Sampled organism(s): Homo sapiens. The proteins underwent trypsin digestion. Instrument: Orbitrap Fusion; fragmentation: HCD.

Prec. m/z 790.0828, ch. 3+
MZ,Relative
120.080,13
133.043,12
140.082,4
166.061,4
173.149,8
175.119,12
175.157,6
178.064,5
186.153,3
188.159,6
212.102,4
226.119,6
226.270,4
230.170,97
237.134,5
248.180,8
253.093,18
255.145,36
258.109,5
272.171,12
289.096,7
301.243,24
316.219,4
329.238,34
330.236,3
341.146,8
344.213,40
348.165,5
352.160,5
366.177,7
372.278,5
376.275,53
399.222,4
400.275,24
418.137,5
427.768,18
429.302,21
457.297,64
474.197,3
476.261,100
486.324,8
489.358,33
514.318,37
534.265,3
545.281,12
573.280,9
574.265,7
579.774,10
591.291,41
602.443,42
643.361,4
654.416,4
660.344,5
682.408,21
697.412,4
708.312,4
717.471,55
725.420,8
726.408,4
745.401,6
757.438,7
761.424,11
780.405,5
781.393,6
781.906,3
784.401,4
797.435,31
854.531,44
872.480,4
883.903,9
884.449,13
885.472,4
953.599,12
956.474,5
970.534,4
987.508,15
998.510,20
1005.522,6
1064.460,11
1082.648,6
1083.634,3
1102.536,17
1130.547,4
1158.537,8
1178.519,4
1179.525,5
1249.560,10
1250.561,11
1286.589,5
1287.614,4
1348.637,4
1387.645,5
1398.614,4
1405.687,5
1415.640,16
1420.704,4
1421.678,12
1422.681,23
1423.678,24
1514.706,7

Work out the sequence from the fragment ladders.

Precursor: m/z 790.0828; charge: 3+; neutral mass: 2367.227 Da.

For the y series, read from the C-terminus and start from water plus a proton (19.018):
y1 376.275: +357.257 = K(+229.16)
y2 489.358: +113.083 = L/I
y3 602.443: +113.085 = L/I
y4 717.471: +115.028 = D
y5 854.531: +137.060 = H
y6 953.599: +99.068 = V
y7 1082.648: +129.049 = E
Final y -> MH+: 1285.59 = an unresolved gap

b series (read from the N-terminus; start 1.007, a proton):
b1 344.213: +343.206 = N with the terminal +229.16
b2 457.297: +113.084 = L/I
b4 682.408: +225.111 = possibly P + Q (order not shown)
b5 797.435: +115.027 = D
b7 998.510: +201.075 = possibly N + S (order not shown)
b8 1158.537: +160.027 = C(+57.02)
b9 1286.589: +128.052 = Q
b10 1415.640: +129.051 = E
b11 1514.706: +99.066 = V

These steps get as far as [+229.1629]-NL<gap 225.111>D<gap 201.075>C[+57.0215]QEVHDLLK[+229.1629], leaving the gaps open. L = Leu or Ile.

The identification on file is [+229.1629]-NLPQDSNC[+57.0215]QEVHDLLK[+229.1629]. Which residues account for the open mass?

225.111: PQ, 225.111 by calculation
201.075: SN, 201.075 by calculation
The peptide's calculated mass is 2367.226 Da.

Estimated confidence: firm, 99%
Fragment ions: 376.28 -> y(1); 489.36 -> y(2); 602.44 -> y(3); 717.47 -> y(4); 854.53 -> y(5); 427.77 -> y(5)²⁺; 953.60 -> y(6); 1082.65 -> y(7); 956.47 -> y(14)²⁺; 344.21 -> b(1); 457.30 -> b(2); 682.41 -> b(4); 797.44 -> b(5); 998.51 -> b(7); 1158.54 -> b(8); 1286.59 -> b(9); 1415.64 -> b(10); 1514.71 -> b(11); 883.90 -> b(13)²⁺; 780.41 -> b(5)-NH3; 1398.61 -> b(10)-NH3; 316.22 -> a(1); 429.30 -> a(2); 654.42 -> a(4); 1130.55 -> a(8); 1387.65 -> a(10); 784.40 -> parent-NH3³⁺; 341.15 -> PQD internal; 348.17 -> EVH-H2O internal; 352.16 -> VHD internal; 366.18 -> EVH internal; 418.14 -> C[+57.0215]QE internal; 133.04 -> imm C(cam); 230.17 -> tag ion